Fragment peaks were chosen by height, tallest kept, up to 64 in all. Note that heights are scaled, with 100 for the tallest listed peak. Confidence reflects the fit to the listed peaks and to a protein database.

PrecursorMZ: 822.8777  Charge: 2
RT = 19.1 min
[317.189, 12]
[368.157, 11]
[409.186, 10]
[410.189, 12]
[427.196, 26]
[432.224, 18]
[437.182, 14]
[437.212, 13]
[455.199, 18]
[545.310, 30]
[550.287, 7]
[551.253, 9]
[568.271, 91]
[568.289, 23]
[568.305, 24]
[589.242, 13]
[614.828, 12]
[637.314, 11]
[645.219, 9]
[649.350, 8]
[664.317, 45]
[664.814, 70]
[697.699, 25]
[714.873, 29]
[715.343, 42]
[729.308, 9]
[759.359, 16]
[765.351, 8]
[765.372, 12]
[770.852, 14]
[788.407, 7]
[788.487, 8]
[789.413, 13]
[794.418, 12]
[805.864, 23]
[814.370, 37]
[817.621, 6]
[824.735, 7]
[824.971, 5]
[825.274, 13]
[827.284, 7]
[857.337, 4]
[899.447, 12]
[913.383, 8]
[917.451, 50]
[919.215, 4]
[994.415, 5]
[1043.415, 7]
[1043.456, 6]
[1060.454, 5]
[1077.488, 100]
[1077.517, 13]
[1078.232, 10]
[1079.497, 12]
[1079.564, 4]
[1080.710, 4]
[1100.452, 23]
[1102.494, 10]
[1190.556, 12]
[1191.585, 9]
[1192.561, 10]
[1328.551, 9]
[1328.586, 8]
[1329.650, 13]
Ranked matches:
* DTTHLC[Carbamidomethyl]EWGIDAAR (0.99)
PTMs: carbamidomethylation on C6
Calculated mass: 1643.7362 Da
Error: +2.8 ppm
Matched intensity: 51%
Backbone bonds with an ion: 10 of 13
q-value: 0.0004
Observed mass: 1643.741 Da
Stretches of unproven order: A12-R14
What each peak is: 317.189 [y3], 432.224 [y4], 545.310 [y5], 788.407 [y7], 917.451 [y8], 1077.488 [y9], 1190.556 [y10], 664.317 [y11^2+], 765.372 [y13^2+], 568.271 [b5], 857.337 [b7], 1043.415 [b8], 1100.452 [b9], 1328.551 [b11], 899.447 [y8-H2O], 1060.454 [y9-NH3], 437.182 [b4-H2O], 814.370 [precursor-NH3^2+], 589.242 [internal LC[Carbamidomethyl]EW], 664.814 [y11^2+ iso1]

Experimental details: Organisms in this study: Pichia kudriavzevii and Pichia kluyveri. Sample details: material: cells from culture; treatment: mono-culture. Protease used: trypsin. Instrument of acquisition: timsTOF Pro.